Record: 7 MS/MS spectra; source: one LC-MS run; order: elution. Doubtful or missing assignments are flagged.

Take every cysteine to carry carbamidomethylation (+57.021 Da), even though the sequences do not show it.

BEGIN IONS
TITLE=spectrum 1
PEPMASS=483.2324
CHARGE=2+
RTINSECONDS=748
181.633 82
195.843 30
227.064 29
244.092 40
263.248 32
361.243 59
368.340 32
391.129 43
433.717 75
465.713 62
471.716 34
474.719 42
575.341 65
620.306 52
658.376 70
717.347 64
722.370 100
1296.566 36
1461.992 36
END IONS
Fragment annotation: 722.37 [y6]; 658.38 [y6-CH4SO]; 575.34 [y5]; 361.24 [y3]; 391.13 [b3]; 474.72 [precursor-NH3++]; 244.09 [b2]; 227.06 [b2-NH3]
Putative peptide: DQM[Oxidation]VDTLK [0.90]

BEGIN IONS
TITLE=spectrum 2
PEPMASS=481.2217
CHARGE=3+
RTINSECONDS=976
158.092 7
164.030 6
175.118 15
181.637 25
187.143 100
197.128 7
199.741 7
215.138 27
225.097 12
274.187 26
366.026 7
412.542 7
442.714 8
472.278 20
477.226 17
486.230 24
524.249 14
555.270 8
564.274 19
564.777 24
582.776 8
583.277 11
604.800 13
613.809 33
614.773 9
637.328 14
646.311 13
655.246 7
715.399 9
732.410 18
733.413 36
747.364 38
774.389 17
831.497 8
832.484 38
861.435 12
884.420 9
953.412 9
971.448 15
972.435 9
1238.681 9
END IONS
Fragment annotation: 774.39 [y6]; 175.12 [y1]; 524.25 [y4]; 637.33 [y5]; 861.44 [y7]; 583.28 [y10-CH4SO++ isotope]; 614.77 [y10++]; 582.78 [y10-CH4SO++]; 158.09 [y1-NH3]
Putative peptide: VNGM[Oxidation]YSHIYGER [0.90]

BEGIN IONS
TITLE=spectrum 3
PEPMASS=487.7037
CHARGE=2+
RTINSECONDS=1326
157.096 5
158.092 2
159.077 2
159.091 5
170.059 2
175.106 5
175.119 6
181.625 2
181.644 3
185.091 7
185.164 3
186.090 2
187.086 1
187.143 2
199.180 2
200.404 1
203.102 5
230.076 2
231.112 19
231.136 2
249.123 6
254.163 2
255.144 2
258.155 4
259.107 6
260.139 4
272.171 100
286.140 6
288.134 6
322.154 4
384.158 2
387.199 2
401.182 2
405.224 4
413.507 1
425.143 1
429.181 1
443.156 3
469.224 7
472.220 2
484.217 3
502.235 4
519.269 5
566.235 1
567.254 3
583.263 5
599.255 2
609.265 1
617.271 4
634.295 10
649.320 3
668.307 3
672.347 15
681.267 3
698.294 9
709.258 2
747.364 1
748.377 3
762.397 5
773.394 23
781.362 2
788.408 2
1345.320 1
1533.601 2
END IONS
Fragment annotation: 634.30 [y5-CH4SO]; 698.29 [y5]; 469.22 [y3]; 175.12 [y1]; 249.12 [a2]; 259.11 [b2-H2O]; 583.26 [y4]; 519.27 [y4-CH4SO]; 322.15 [y2]; 405.22 [y3-CH4SO]; 258.16 [y2-CH4SO]; 681.27 [y5-NH3]; 158.09 [y1-NH3]; 781.36 [y6-CH4SO]; 566.24 [y4-NH3]
Putative peptide: EFDNFM[Oxidation]R [0.90]

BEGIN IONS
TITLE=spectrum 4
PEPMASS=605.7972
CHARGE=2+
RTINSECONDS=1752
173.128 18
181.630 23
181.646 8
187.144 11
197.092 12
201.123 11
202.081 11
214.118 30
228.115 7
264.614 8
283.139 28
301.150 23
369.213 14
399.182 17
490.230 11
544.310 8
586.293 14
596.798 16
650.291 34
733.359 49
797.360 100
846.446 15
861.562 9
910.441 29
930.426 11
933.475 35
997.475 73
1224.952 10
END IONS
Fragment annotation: 797.36 [y6]; 997.48 [y8]; 733.36 [y6-CH4SO]; 933.48 [y8-CH4SO]; 650.29 [y5]; 214.12 [b2]; 910.44 [y7]; 283.14 [b3-H2O]; 301.15 [b3]; 173.13 [int SL-CO]; 399.18 [y6++]; 846.45 [y7-CH4SO]; 586.29 [y5-CH4SO]; 197.09 [b2-NH3]; 202.08 [int NS]; 201.12 [int SL]
Putative peptide: VNSLFM[Oxidation]DNVR [0.90]

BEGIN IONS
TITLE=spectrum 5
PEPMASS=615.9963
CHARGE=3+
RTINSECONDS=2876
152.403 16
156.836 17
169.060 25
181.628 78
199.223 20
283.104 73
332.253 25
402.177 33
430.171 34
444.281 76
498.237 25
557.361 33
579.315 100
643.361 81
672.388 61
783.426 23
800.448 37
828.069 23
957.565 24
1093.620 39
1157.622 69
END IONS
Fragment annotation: 579.32 [y10++]; 643.36 [y11++]; 444.28 [y4]; 283.10 [b3-H2O]; 1157.62 [y10]; 672.39 [y6]; 1093.62 [y10-CH4SO]; 800.45 [y7]; 430.17 [b4-H2O]; 557.36 [y5]; 169.06 [b2-H2O]; 783.43 [y7-NH3]
Putative peptide: EGNFLKPM[Oxidation]LQDLPSIK [0.90]

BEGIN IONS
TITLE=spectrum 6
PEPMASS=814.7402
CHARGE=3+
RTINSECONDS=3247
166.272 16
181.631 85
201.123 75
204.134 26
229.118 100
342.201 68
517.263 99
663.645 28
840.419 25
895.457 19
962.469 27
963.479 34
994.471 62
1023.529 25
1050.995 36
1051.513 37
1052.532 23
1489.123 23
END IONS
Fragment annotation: 229.12 [b2]; 517.26 [y5]; 201.12 [a2]; 342.20 [b3]; 994.47 [y18++]; 963.48 [b17++]; 962.47 [y18-CH4SO++]; 204.13 [y2]
Putative peptide: DIIIGGLYGHM[Oxidation]NIDHFIPTDGK [0.60]

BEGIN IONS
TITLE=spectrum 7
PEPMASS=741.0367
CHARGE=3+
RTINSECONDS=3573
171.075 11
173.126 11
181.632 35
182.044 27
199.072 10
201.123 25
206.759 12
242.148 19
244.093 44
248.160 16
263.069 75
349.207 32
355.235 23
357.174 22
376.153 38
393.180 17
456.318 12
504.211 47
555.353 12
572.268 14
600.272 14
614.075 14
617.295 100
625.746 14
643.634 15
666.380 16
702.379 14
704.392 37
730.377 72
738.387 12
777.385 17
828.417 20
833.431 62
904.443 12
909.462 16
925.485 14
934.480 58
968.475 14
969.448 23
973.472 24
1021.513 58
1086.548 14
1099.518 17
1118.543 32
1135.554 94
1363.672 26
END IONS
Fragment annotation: 617.30 [b5]; 1135.55 [y10]; 263.07 [b2]; 730.38 [b6]; 833.43 [y7]; 934.48 [y8]; 1021.51 [y9]; 504.21 [b4]; 244.09 [int QD]; 376.15 [b3]; 704.39 [y6]; 349.21 [y3]; 1363.67 [y12]; 973.47 [b8]; 355.24 [int LQL]; 357.17 [int IQD]; 242.15 [int LQ]; 909.46 [b8-CH4SO]; 666.38 [b6-CH4SO]; 248.16 [y2]; 600.27 [b5-NH3]; 702.38 [a6]; 1086.55 [b9]; 199.07 [b2-CH4SO]
Putative peptide: DM[Oxidation]LQLIQDINSTENQLTTK [0.99]

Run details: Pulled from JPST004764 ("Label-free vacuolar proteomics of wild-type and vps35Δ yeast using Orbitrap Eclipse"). The sample originates from Saccharomyces cerevisiae. The study asks which proteins, especially retromer cargoes, accumulate in the vacuole when the retromer subunit Vps35 is missing. Vacuoles were isolated from wild-type and vps35 deletion budding yeast grown to stationary phase and compared by label-free proteomics. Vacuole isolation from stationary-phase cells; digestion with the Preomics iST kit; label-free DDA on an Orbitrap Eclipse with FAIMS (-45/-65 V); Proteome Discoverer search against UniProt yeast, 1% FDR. Recorded for this sample: strain: BY4741; material: isolated vacuoles; genotype: wild type; time: stationary phase. The proteins had been digested by trypsin. Instrument: Orbitrap Eclipse, HCD.